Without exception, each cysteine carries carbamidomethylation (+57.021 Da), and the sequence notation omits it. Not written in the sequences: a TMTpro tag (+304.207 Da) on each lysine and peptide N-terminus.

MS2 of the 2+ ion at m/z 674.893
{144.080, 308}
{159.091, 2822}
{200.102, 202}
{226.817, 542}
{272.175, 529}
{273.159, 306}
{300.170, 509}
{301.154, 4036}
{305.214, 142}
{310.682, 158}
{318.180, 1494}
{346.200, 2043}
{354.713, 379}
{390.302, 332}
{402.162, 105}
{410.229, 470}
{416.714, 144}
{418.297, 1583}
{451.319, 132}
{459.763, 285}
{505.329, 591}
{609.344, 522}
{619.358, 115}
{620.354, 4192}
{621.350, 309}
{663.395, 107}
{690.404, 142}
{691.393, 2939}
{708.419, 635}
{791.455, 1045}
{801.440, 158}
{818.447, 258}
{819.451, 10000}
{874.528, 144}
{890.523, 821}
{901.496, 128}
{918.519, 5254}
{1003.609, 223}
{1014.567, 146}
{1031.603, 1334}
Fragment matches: 318.180 y(2), 418.297 b(1), 505.329 b(2), 620.354 b(3), 691.393 b(4), 819.451 b(5), 918.519 b(6), 1031.603 b(7), 300.170 y(2)-H2O, 801.440 b(5)-H2O, 901.496 b(6)-NH3, 1014.567 b(7)-NH3, 390.302 a(1), 663.395 a(4), 791.455 a(5), 890.523 a(6), 1003.609 a(7), 200.102 int(AQ), 402.162 int(SDAQ), 159.091 imm W, 305.214 cleaved tag
Peptide: ISDAQVIWI, confident
Modifications: only the fixed ones | Explained intensity: 75% | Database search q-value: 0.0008 | Protein's organism: Bdellovibrio bacteriovorus | Observed mass: 1347.771 Da | Order taken from the database: W8-I9

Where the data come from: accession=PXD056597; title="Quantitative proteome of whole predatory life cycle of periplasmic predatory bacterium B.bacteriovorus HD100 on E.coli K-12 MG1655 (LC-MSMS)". The sample was prepared from Bdellovibrio bacteriovorus HD100. Sample conditions: strain: HD100 and K-12 MG1655; material: cell pellet; genotype: wild type; medium: Ca/HEPES buffer. Enzyme: trypsin. Acquisition was done on Orbitrap Fusion Lumos.